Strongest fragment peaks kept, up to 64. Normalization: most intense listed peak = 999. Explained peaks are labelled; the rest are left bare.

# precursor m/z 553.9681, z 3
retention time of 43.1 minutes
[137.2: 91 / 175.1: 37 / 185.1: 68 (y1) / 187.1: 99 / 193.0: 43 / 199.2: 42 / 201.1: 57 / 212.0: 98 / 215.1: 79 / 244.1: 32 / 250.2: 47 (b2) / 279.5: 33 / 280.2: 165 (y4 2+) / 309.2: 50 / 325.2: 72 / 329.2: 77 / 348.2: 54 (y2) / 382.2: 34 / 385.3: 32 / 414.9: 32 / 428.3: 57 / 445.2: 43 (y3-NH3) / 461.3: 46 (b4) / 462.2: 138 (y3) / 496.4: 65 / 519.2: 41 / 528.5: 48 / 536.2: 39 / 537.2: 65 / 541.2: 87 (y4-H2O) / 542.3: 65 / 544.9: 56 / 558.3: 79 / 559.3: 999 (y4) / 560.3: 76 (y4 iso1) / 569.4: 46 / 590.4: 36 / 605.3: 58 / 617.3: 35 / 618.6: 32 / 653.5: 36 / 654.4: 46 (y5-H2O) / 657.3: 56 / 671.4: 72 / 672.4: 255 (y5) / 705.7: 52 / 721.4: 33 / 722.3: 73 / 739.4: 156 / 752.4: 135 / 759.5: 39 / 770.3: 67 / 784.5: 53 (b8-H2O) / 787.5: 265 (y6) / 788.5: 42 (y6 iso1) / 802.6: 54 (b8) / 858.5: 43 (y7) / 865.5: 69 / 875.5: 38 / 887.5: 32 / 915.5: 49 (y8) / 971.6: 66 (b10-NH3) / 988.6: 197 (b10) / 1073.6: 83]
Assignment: LK(+8)PNLGNGADLPNYR(+10), confident, 99%
PTMs: a heavy SILAC label on K2 and a heavy SILAC label on R15
Elemental formula: C60[13C]12H116N16[15N]6O22
Theoretical neutral mass: 1658.8859 Da
Intensity explained: 52%
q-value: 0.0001
Source protein: Nuclear migration protein nudC (NUDC, Q9Y266)
Precursor neutral mass: 1658.882 Da
Residues the ladder does not order: L1-K2, P3-N4, L5-N7

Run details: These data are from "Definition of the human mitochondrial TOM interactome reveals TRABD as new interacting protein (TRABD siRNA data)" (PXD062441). The origin of the sample is Homo sapiens. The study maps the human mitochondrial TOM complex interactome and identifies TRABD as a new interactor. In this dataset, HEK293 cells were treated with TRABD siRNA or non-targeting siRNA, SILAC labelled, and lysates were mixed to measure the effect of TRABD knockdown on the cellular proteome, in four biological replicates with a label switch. SILAC-labelled HEK293 Flp-In T-REx cells, siRNA knockdown for 72 h, equal lysate amounts mixed, urea lysis, reduction/alkylation, tryptic in-solution digestion; Vanquish Neo UHPLC coupled to Orbitrap Ascend Tribrid. The digestion used trypsin. Spectra were acquired by HCD fragmentation; the instrument was Orbitrap Ascend. The fragment scans are low resolution (about ±0.5 m/z).